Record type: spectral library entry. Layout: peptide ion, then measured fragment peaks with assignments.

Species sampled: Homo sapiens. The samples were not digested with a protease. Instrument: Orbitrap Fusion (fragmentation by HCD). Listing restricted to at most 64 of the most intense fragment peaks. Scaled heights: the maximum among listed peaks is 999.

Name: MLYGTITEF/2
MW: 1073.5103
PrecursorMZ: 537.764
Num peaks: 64
84.045 154 imm. E-H2O
86.097 125 imm. L/I
102.055 259 imm. E
103.055 31
104.053 82 imm. M
120.081 999 imm. F
130.050 38
131.049 29
136.076 60 imm. Y
149.046 115
163.039 88
166.087 992 y1
167.055 31
172.116 70
185.093 29
197.129 36 TI-H2O internal
203.103 122 TE-CO internal
213.087 51 TE-H2O internal
215.139 30 TI internal
217.137 353 a2
221.087 43
231.097 136 TE internal
231.116 79
245.132 168 b2
254.150 30
277.119 435 y2-H2O
281.052 200
283.050 64
295.129 31 y2
299.062 230
301.059 108
304.130 138 YGT-H2O internal
322.141 76 YGT internal
326.174 29
345.979 27
359.028 30
360.029 32
381.697 37
385.192 30
389.219 38
396.180 33 y3
407.231 29
408.196 34 b3
415.036 55
416.038 116
417.036 75
417.211 67
435.230 27
457.213 28
473.246 30
491.246 26 y4-H2O
498.278 31
500.255 39
504.111 40
505.108 37
518.261 39
548.253 159 b5-H2O
566.268 95 b5
631.304 44
633.352 26
649.316 28 y6-H2O
661.345 67 b6-H2O
744.381 46
762.383 65 b7-H2O
Reliability: confident, 99%

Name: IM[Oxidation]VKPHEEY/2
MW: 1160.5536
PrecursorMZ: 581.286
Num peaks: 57
86.097 840 imm. L/I
86.895 120
108.458 118
121.443 108
129.103 325
135.043 242
136.076 129 imm. Y
149.045 568
150.046 137
167.057 180
169.134 155
180.102 936
182.083 448 y1
197.130 315 b2-CH4SO
213.069 106
219.117 149
221.085 164
223.085 125
235.117 238
242.437 116
247.109 141
259.094 211
261.127 722 b2
287.012 154
293.116 542 y2-H2O
301.063 182
337.065 130
355.071 262
357.068 977
359.067 658
360.196 164 b3
369.687 142
402.987 171
412.231 141
417.037 136
426.228 406 b7²⁺
434.200 136
458.753 404
462.283 180 VKPH internal
465.449 125
475.007 141
477.003 610
490.747 557 b8²⁺
492.747 226 y8-CH4SO²⁺
493.210 160
524.745 591 y8²⁺
540.288 136
549.285 919 precursor-CH4SO²⁺
577.223 206 y4
591.319 156
674.281 999 y5
720.370 288
802.378 290 y6
851.444 206 b7
901.445 751 y7
984.475 166
1048.488 231 y8
Reliability: confident, 99%

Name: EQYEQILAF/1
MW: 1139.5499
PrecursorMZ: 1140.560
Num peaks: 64
84.045 231 imm. E-H2O
86.097 124 imm. L/I
101.071 213 imm. Q
102.055 111 a1
129.066 211
136.076 775 imm. Y
147.077 110
201.088 59
214.156 144
227.177 83
240.098 637
241.083 87
242.150 182
243.134 92
247.107 96
258.109 787 b2
265.119 128
275.104 100
292.130 129
293.114 685
310.140 85
325.187 61
326.173 133
329.148 64
338.208 101
353.184 165 EQI-H2O internal
354.167 72
355.236 80 QIL internal
358.140 111
369.141 73
371.193 294 EQI internal
375.167 170
386.131 77
403.162 888
404.146 159
421.173 999 b3
449.171 68
466.270 64
471.227 61
482.225 82
487.184 58
489.236 121
504.207 68
506.261 64
515.182 103
531.221 125
532.206 517 b4-H2O
534.257 218 YEQI internal
549.231 153 QYEQ internal
550.216 186 b4
567.241 63
605.293 63
618.275 77
645.291 122
660.267 192 b5-H2O
661.254 78 b5-NH3
663.298 77
678.274 187 b5
746.335 123
773.346 271 b6-H2O
774.338 59 b6-NH3
791.363 207 b6
886.438 62 b7-H2O
904.439 59 b7
Reliability: confident, 99%

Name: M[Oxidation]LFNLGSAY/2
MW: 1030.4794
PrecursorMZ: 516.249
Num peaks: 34
80.187 38
86.097 109 imm. L/I
91.055 40
97.065 57
101.060 47
119.050 51
120.082 60 imm. F
123.044 48
131.082 45
135.053 77
136.076 647 imm. Y
136.088 55
140.144 51
147.045 54
165.055 505
182.081 999 y1
233.132 163 a2
240.136 39
253.120 233 y2
261.128 106 b2
372.670 59
381.188 49
390.189 41 b3-H2O
399.211 50
408.197 89 b3
513.062 38
522.240 161 b4
611.155 45
611.318 47
635.328 120 b5
692.361 48
761.372 132 b7-H2O
762.359 70 b7-NH3
850.422 42 b8
Reliability: confident, 99%

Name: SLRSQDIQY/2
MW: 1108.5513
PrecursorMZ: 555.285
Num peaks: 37
84.045 186 imm. Q-NH3
86.097 272 imm. L/I
86.145 24
101.071 144 imm. Q
120.081 35
135.038 56
135.054 107
136.076 179 imm. Y
165.055 93
173.129 80 a2
182.082 236 y1
184.200 24
189.113 32
201.124 62 b2
229.118 30 DI internal
233.134 26
247.108 59
292.130 191 y2-H2O
293.114 205 y2-NH3
310.139 53 y2
344.176 84 b6²⁺
378.209 37
386.720 171
400.718 67 b7²⁺
414.271 25
489.270 33
572.319 68 b5
605.648 29
670.310 38
687.345 999 b6
687.499 27
743.419 34
800.429 480 b7
815.407 34
817.468 29
900.490 46 a8
928.485 253 b8
Reliability: confident, 99%